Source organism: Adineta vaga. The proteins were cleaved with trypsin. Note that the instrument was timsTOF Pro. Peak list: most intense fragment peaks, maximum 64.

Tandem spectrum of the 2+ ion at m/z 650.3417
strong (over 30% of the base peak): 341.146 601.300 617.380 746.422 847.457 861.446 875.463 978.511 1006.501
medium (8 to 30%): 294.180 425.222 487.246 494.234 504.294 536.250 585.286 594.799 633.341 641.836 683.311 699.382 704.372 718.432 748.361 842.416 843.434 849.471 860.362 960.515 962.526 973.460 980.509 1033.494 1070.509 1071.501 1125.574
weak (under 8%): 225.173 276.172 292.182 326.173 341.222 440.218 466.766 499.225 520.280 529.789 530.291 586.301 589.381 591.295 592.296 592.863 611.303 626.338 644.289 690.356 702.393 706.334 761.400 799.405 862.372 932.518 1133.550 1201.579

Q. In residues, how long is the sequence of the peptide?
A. It has 10 residues.

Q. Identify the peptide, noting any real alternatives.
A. RLAYLEEMFK
Confidence: fairly high, 95%

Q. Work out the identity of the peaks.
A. 276.172: y2-H2O, 294.180: y2, 425.222: y3, 504.294: b4, 536.250: y4-H2O, 589.381: a5, 617.380: b5, 641.836: p-NH3^2+, 683.311: y5, 746.422: b6, 875.463: b7, 978.511: a8, 1006.501: b8, 1125.574: y9-H2O

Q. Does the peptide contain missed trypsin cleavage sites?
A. Yes, 1; the enzyme did not cut after R1.

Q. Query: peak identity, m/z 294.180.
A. It is y2 at m/z 294.180: the last 2 residues (FK), charge 1+.